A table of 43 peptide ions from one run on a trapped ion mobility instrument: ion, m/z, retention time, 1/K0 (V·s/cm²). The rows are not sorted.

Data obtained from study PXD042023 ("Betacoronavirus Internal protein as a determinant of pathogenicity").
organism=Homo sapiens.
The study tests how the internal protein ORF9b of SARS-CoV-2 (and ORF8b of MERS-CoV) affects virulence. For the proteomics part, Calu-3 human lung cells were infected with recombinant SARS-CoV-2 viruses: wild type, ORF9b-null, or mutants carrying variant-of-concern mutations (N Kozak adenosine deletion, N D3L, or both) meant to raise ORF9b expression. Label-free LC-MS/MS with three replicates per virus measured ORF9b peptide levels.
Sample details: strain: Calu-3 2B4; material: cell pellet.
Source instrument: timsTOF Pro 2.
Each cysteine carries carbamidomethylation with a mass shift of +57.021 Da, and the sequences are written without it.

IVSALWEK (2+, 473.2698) RT 30.3 min; 1/K0 = 0.815
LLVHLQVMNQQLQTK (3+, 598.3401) RT 36.8 min; 1/K0 = 0.840
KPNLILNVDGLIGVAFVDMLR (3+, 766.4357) RT 58.5 min; 1/K0 = 0.913
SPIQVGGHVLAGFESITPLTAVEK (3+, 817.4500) RT 48.3 min; 1/K0 = 1.050
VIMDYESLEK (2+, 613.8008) RT 33.4 min; 1/K0 = 0.917
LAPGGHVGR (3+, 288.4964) RT 7.7 min; 1/K0 = 0.688
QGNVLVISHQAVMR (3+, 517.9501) RT 27.4 min; 1/K0 = 0.868
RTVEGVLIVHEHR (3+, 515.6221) RT 16.2 min; 1/K0 = 0.829
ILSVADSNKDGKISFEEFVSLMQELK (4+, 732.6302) RT 52.4 min; 1/K0 = 1.016
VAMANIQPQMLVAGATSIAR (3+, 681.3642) RT 47.2 min; 1/K0 = 1.005
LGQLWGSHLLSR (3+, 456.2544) RT 36.5 min; 1/K0 = 0.802
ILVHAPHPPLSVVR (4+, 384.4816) RT 29.5 min; 1/K0 = 0.796
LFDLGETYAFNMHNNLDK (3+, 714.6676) RT 44.0 min; 1/K0 = 0.962
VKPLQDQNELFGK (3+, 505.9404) RT 26.8 min; 1/K0 = 0.739
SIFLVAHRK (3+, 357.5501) RT 15.0 min; 1/K0 = 0.681
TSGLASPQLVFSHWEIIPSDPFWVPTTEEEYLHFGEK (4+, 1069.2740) RT 55.0 min; 1/K0 = 1.174
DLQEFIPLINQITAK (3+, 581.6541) RT 54.4 min; 1/K0 = 0.883
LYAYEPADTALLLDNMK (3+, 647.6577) RT 47.7 min; 1/K0 = 0.954
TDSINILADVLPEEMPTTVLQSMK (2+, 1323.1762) RT 56.1 min; 1/K0 = 1.449
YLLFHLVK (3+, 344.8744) RT 37.6 min; 1/K0 = 0.751
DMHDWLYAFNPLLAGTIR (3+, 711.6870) RT 55.8 min; 1/K0 = 0.970
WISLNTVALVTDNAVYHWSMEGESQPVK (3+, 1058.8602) RT 53.0 min; 1/K0 = 1.221
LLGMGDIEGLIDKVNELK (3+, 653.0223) RT 52.9 min; 1/K0 = 0.875
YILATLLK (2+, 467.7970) RT 41.8 min; 1/K0 = 0.853
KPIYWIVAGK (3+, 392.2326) RT 32.6 min; 1/K0 = 0.720
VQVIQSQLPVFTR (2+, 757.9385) RT 41.1 min; 1/K0 = 1.049
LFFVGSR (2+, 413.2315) RT 33.9 min; 1/K0 = 0.776
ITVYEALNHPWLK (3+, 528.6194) RT 42.1 min; 1/K0 = 0.848
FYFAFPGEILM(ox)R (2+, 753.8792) RT 50.9 min; 1/K0 = 1.031
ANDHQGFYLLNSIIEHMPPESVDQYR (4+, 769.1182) RT 50.0 min; 1/K0 = 0.983
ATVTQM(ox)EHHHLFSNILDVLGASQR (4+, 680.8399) RT 40.9 min; 1/K0 = 0.933
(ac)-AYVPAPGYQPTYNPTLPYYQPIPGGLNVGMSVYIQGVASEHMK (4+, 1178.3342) RT 54.9 min; 1/K0 = 1.283
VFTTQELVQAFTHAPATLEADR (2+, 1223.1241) RT 50.3 min; 1/K0 = 1.370
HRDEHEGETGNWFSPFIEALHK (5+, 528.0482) RT 41.7 min; 1/K0 = 0.852
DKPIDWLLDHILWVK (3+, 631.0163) RT 54.8 min; 1/K0 = 0.912
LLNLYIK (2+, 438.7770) RT 37.3 min; 1/K0 = 0.784
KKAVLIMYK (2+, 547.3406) RT 14.5 min; 1/K0 = 0.870
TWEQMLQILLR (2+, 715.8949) RT 56.1 min; 1/K0 = 1.006
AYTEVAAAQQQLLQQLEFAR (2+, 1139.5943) RT 49.7 min; 1/K0 = 1.276
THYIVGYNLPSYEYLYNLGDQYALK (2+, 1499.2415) RT 49.7 min; 1/K0 = 1.444
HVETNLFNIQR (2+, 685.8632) RT 29.4 min; 1/K0 = 0.968
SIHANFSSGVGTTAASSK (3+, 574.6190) RT 20.3 min; 1/K0 = 0.820
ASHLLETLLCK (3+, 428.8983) RT 35.9 min; 1/K0 = 0.738